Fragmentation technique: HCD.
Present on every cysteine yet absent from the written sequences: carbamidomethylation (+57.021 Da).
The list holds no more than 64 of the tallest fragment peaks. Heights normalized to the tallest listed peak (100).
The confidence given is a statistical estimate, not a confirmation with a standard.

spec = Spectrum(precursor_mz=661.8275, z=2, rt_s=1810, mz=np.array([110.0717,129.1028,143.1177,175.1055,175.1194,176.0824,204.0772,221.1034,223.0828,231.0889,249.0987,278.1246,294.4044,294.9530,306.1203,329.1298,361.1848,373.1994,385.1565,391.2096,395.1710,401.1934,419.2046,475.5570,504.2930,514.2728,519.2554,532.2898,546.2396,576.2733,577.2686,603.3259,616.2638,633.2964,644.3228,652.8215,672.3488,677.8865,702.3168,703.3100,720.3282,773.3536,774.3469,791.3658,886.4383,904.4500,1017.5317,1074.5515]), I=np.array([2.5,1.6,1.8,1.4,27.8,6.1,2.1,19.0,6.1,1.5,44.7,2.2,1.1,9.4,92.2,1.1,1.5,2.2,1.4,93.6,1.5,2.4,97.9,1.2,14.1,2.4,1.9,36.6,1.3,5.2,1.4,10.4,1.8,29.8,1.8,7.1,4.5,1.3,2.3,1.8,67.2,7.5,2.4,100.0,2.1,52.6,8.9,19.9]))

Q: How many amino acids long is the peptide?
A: It has 14 residues.

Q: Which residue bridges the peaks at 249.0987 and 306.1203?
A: Between the peaks lies a gap of 57.0216, matching glycine (G), for which the residue mass is 57.0215.

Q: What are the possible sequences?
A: {"(-17.03)-QHGLLASGGGTADR": "99%"}

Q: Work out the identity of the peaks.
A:
791.37  y9
419.20  b4
391.21  a4
306.12  b3
720.33  y8
904.45  y10
249.10  b2
532.29  b5
633.30  y7
175.12  y1
1074.55  y12
221.10  a2
504.29  a5
603.33  b6
1017.53  y11
773.35  y9-H2O
652.82  precursor-H2O^2
576.27  y6
672.35  b7-H2O
110.07  H immonium
401.19  b4-H2O
514.27  b5-H2O
702.32  y8-H2O
278.12  a3
886.44  y10-H2O
519.26  y5
616.26  y7-NH3
231.09  b2-H2O
361.18  y3

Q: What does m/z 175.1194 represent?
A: m/z 175.1194, ion y1, the last residue (R), charge 1+.

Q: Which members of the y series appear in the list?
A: y1, y3, y5, y6, y7, y8, y9, y10, y11 and y12.

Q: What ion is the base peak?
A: Peak at m/z 791.3658, assigned y9: the last 9 residues (ASGGGTADR), charge 1+.

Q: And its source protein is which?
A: Fizzy-related protein homolog (FZR1, Q9UM11), residues 367 to 380.